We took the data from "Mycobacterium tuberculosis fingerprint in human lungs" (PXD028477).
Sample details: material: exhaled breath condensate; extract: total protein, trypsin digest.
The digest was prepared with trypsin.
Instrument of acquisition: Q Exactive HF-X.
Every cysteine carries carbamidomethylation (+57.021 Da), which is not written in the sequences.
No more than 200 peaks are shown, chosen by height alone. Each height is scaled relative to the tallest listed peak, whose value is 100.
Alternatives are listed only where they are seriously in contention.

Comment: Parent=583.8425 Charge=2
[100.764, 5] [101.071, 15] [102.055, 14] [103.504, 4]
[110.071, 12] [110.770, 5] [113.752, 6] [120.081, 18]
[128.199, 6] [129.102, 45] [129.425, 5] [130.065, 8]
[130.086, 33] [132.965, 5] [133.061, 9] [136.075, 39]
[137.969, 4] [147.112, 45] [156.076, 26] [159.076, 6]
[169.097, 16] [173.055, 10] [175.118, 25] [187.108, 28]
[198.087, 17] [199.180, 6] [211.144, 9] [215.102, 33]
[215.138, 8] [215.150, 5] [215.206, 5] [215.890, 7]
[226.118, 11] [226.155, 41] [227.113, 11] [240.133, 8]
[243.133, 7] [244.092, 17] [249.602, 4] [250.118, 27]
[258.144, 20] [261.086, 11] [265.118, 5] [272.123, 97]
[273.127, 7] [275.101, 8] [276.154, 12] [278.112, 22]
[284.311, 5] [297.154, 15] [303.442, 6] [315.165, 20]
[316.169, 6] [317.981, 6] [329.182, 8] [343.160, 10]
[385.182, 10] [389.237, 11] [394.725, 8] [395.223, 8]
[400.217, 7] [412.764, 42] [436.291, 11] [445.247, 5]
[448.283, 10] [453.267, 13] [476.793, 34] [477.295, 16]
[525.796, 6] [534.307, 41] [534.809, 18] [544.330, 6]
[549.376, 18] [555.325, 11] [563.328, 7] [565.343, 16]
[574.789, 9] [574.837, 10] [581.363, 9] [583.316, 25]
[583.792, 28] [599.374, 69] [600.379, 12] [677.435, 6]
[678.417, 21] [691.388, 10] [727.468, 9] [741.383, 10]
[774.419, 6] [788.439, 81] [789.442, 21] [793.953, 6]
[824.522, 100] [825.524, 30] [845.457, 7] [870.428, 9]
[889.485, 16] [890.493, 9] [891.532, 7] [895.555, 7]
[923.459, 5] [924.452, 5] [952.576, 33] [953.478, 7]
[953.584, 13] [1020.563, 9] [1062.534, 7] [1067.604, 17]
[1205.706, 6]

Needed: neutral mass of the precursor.
(m/z − 1.00728) × 2 = 1165.670 Da.

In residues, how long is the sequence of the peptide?
11 residues long.

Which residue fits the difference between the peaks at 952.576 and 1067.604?
Gap of 115.028 observed, consistent with residue mass 115.027 for aspartate (D).

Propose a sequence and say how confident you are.
  VDGAPKPLLEK (0.99)

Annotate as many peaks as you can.
y1 147.11; y2 276.15; y3 389.24; y5 599.37; y6 727.47; y7 824.52; y7^2+ 412.76; y8 895.56; y8^2+ 448.28; y9 952.58; y9^2+ 476.79; y10 1067.60; y10^2+ 534.31; b2 215.10; b3 272.12; b4 343.16; b9 891.53; b10 1020.56; y1-18 129.10; y1-17 130.09; y2-18 258.14; y5-18 581.36; y10-17^2+ 525.80; a2 187.11; a4 315.17; precursor-18^2+ 574.84; AP internal 169.10; DG internal 173.06; PL internal 211.14; LE-28 internal 215.14; GAP internal 226.12; PK internal 226.16; LE internal 243.13; DGA internal 244.09; PKPL internal 436.29; PLLE internal 453.27; PKPLL internal 549.38; PKPLLE internal 678.42; immonium E 102.06; b3 iso1 273.13; a4 iso1 316.17; y9^2+ iso1 477.30; y10^2+ iso1 534.81; y5 iso1 600.38; y7 iso1 825.52; y9 iso1 953.58

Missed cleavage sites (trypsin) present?
Count: 0.

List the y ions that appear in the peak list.
y1, y2, y3, y5, y6, y7, y8, y9 and y10.